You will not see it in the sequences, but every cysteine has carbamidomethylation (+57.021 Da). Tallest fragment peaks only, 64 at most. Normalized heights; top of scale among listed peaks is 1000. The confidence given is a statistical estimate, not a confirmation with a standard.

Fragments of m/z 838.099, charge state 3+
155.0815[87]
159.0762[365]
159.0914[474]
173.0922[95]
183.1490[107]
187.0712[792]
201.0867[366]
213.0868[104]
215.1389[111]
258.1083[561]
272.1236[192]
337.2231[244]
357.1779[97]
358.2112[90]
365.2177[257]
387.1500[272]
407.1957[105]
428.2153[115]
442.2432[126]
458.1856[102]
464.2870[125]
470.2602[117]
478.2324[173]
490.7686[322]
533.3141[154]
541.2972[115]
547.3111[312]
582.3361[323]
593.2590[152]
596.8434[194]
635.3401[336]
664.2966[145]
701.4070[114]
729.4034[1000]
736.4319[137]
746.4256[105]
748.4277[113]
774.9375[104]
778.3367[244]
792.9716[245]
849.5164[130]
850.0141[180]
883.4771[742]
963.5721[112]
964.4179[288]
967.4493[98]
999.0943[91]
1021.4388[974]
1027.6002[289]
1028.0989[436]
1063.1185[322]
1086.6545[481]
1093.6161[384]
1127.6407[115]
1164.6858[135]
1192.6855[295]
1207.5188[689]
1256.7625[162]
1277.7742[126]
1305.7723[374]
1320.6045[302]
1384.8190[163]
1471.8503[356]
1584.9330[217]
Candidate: RNPTIFPGPLVLWGWNADAMEK
Confidence: confident
Modified residues: none; Calculated monoisotopic mass: 2511.2733 Da; Intensity explained: 64%; Cleavages seen: 14 of 21; Source protein: 2-oxoglutarate:ferredoxin oxidoreductase (aq_1166, O67228); Protein positions: 61-82; Protein's organism: Aquifex aeolicus; Precursor neutral mass: 2511.275 Da; Order not fixed by the main ion series: R1-I5, P7-G8, M20-K22
Annotated peaks:
- 729.4034: b6
- 1021.4388: y9
- 187.0712: internal-AD
- 883.4771: b8
- 1207.5188: y10
- 258.1083: internal-ADA
- 159.0914: imm(W)
- 1093.6161: b10
- 1305.7723: b12
- 159.0762: internal-AD-CO
- 582.3361: b5
- 490.7686: b9^2
- 547.3111: b10^2
- 1320.6045: y11
- 1192.6855: b11
- 964.4179: y8
- 365.2177: internal-PGPL
- 778.3367: y7
- 596.8434: b11^2
- 478.2324: y4
- 593.2590: y5
- 664.2966: y6
- 1164.6858: a11
- 442.2432: b8^2
- 1277.7742: a12
- 464.2870: internal-PGPLV
- 701.4070: a6
- 215.1389: internal-TI
- 746.4256: b13^2
- 407.1957: y3
- 774.9375: b14^2
- 358.2112: internal-IFP
- 155.0815: internal-PG

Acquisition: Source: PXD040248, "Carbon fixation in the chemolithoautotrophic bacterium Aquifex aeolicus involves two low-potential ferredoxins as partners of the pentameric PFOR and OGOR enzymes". In terms of species, the sample is from Aquifex aeolicus. Conditions of this sample: strain: VF5; material: cells; medium: SME mineral medium with H2/CO2 and thiosulfate; time: late exponential phase; extract: soluble fraction. For digestion, trypsin was used. Instrument: Q Exactive; fragmentation: HCD.